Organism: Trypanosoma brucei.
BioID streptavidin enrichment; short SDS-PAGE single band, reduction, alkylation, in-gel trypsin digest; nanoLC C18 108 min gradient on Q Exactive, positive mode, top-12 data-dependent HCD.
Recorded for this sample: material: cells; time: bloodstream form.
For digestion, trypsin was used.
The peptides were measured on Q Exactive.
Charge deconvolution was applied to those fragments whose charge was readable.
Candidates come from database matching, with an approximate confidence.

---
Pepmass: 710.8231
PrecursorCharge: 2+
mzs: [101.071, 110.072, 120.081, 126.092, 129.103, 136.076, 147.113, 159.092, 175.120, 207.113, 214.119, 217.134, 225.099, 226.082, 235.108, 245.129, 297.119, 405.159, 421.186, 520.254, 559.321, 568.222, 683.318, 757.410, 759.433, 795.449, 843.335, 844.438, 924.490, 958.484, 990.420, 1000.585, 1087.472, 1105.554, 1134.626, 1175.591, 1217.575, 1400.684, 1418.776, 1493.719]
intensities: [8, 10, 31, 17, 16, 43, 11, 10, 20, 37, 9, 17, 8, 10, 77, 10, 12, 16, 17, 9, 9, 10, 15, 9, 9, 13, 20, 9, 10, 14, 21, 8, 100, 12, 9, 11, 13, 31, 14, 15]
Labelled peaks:
147.113	y_1 +K
421.186	y_3 +NC[Carbamidomethyl]
520.254	y_4 +V
683.318	y_5 +Y
990.420	y_7 +FC[Carbamidomethyl]
1087.472	y_8 +P
235.108	b_2 +YA
129.103	y_1-H2O
207.113	a_2
214.119	VN internal
217.134	PF-CO internal
245.129	PF internal
405.159	PFC[Carbamidomethyl] internal
568.222	PFC[Carbamidomethyl]Y internal
120.081	F immonium
136.076	Y immonium
Call: YAVPFC[Carbamidomethyl]YVNC[Carbamidomethyl]K
ID confidence: confident
Modified residues: carbamidomethylation on C6 and carbamidomethylation on C10; Molecular formula: C65H93N15O17S2; Monoisotopic mass: 1419.6315 Da; Explained intensity: 59%; Bonds covered: 7 of 10; Protein: Uncharacterized protein (Tb09.160.1310, Q38FQ5); Organism: Trypanosoma brucei; Precursor neutral mass: 1419.632 Da; Order taken from the database: Y1-A2, F5-C6, N9-C10